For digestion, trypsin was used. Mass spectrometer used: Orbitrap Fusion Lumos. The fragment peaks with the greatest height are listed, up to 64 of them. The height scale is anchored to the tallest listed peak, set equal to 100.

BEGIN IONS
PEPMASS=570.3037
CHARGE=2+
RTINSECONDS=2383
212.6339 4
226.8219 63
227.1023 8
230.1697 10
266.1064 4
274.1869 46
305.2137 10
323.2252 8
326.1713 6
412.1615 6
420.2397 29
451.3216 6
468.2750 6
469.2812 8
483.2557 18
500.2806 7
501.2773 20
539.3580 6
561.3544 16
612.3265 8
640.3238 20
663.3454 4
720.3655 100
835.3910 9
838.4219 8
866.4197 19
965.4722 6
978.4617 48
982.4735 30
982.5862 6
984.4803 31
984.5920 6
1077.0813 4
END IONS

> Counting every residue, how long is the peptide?
It contains 7 residues.

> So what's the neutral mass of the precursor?
M = (m/z − 1.00728) × 2 = 1138.593 Da.

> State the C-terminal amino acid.
Arginine, R.

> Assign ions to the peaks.
m/z 274.1869: y2 +VR
m/z 500.2806: y4 +PE
m/z 663.3454: y5 +Y
m/z 720.3655: y6 +G
m/z 420.2397: b1 +[TMTpro]-N[Deamidated]
m/z 640.3238: b3 +GY
m/z 866.4197: b5 +PE
m/z 483.2557: y4-NH3
m/z 612.3265: a3
m/z 838.4219: a5
m/z 227.1023: internal PE
m/z 326.1713: internal PEV
m/z 305.2137: tag ion

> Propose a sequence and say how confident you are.
[TMTpro]-N[Deamidated]GYPEVR (confidence 99%)

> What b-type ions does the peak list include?
b1, b3 and b5.

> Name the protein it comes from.
Helicase (hrpB, Q6MIP3), residues 812 to 818.

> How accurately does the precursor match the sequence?
The calculated m/z equals 570.3044; accordingly, the error equals -1.3 ppm.

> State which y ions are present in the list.
y2, y4, y5 and y6.